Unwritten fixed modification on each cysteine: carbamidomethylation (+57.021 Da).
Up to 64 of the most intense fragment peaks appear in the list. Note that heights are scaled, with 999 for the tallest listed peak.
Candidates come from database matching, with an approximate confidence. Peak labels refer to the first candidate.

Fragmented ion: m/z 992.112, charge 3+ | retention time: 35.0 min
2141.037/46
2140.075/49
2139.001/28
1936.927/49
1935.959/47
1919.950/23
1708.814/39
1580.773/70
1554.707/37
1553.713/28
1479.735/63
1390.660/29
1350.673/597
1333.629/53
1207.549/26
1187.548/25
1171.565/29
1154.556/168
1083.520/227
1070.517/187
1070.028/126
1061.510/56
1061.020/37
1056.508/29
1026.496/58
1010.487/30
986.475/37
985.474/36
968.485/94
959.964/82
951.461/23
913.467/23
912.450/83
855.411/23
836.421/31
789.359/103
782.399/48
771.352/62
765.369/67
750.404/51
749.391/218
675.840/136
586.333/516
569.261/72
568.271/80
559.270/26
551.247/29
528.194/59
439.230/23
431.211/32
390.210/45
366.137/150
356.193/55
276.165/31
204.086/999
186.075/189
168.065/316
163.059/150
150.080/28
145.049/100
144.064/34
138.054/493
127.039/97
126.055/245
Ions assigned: 138.054 (ox HexNAc fragment); 144.064 (ox HexNAc fragment); 168.065 (ox HexNAc-2H2O); 186.075 (ox HexNAc-H2O); 204.086 (ox HexNAc); 276.165 (y2); 356.193 (b3); 366.137 (ox HexHexNAc); 390.210 (y3); 439.230 (b4-H2O); 528.194 (ox Hex2HexNAc); 568.271 (b5-H2O); 569.261 (b5-NH3); 586.333 (y5); 675.840 (y12^2); 749.391 (y6); 765.369 (b7-NH3); 782.399 (b7); 836.421 (b8-NH3); 912.450 (y7); 968.485 (Y0^2); 1026.496 (y8); 1070.028 (Y1^2); 1083.520 (y9); 1154.556 (y10); 1171.565 (Y2^2); 1187.548 (b11); 1350.673 (y12); 1479.735 (y13); 1580.773 (y14); 1708.814 (y15); 1935.959 (Y0); 2139.001 (Y1)
Leading candidate: LNQTEPVAGNYYPVNTR plus an N-glycan near 1038 Da; its composition is open
Probability: 0.90

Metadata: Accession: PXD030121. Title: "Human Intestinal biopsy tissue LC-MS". The sample under study is from Homo sapiens. Experimental condition: material: colon biopsy tissue; clinical group: severe ulcerative colitis; treatment: none (no infliximab history). The protein sample was treated with trypsin for digestion. Spectra were recorded on Orbitrap Exploris 480 using HCD fragmentation.